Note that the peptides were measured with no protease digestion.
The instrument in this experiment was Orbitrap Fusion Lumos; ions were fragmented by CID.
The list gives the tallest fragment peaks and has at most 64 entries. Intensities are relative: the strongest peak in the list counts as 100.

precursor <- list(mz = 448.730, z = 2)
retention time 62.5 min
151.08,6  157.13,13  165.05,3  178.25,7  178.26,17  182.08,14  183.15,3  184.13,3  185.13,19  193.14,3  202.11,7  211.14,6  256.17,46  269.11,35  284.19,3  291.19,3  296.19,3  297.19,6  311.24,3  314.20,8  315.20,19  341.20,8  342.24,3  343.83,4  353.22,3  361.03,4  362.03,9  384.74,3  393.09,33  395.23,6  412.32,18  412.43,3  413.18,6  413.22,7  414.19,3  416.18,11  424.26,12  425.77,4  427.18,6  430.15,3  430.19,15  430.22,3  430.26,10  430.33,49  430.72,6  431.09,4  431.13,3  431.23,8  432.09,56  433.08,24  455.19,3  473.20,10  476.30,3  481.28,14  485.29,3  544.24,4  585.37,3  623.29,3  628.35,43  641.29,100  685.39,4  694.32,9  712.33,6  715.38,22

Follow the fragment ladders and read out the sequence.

The neutral mass of the precursor (m/z 448.730, 2+) is 895.445 Da.

y series, C-terminal end first, starting from the mass of water plus a proton (19.018):
y1 182.08: +163.06 = Y
y2 269.11: +87.03 = S
y3 416.18: +147.07 = F
y4 473.20: +57.02 = G
y5 544.24: +71.04 = A
y6 641.29: +97.05 = P
y7 712.33: +71.04 = A
From the final y ion to the full peptide (MH+): 184.12 = possibly A + L/I (order not shown)

With a proton (1.007) as the starting point, the b ladder from the N-terminus reads:
b2 185.13: +184.12 = possibly A + L/I (order not shown)
b3 256.17: +71.04 = A
b4 353.22: +97.05 = P
b5 424.26: +71.04 = A
b6 481.28: +57.02 = G
b7 628.35: +147.07 = F
b8 715.38: +87.03 = S
Beyond the last b ion, up to the whole peptide (MH+, less water): 163.06 = Y

That gives [gap 184.12]APAGFSY; these steps do not settle the rest.

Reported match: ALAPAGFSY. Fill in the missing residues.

AL weighs 184.121, for the gap of 184.12.
Whole peptide: calculated 895.444 Da, measured 895.445.

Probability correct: 99%
Annotation: 157.13 = a2, 182.08 = y1, 185.13 = b2, 256.17 = b3, 269.11 = y2, 353.22 = b4, 416.18 = y3, 424.26 = b5, 455.19 = y4-H2O, 473.20 = y4, 481.28 = b6, 544.24 = y5, 623.29 = y6-H2O, 628.35 = b7, 641.29 = y6, 694.32 = y7-H2O, 712.33 = y7, 715.38 = b8